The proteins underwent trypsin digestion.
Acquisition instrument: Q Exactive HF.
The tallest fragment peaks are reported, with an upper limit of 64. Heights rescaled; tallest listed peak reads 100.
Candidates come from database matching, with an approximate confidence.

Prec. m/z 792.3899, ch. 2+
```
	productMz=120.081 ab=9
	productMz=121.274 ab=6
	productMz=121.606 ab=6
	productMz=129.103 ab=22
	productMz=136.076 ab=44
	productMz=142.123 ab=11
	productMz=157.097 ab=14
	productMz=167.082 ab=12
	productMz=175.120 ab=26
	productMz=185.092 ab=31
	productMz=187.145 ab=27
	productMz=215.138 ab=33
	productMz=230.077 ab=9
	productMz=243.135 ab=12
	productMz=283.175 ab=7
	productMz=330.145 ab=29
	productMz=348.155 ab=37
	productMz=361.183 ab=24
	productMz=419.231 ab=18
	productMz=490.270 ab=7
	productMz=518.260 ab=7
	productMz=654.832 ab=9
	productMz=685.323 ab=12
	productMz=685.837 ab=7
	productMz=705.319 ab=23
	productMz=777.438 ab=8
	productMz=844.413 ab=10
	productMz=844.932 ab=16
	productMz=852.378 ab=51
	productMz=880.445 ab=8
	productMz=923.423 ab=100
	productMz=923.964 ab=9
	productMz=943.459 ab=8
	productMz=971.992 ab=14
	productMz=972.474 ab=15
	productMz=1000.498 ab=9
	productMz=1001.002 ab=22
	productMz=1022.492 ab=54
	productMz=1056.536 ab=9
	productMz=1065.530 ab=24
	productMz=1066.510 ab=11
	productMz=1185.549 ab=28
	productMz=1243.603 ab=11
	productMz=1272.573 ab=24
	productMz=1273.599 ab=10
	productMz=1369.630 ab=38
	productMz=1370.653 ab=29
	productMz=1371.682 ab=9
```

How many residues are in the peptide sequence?
A total of 14 residues.

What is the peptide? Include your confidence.
ITPSYVAFTQDGER (99%)

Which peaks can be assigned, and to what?
120.081 imm. F
136.076 imm. Y
157.097 int. PS-CO
167.082 int. PS-H2O
175.120 y1
185.092 int. PS
187.145 a2
215.138 b2
330.145 int. PSY-H2O
348.155 int. PSY
361.183 y3
419.231 int. VAFT
518.260 int. PSYVA
685.323 y12++
705.319 y6
852.378 y7
923.423 y8
1022.492 y9
1185.549 y10
1272.573 y11
1369.630 y12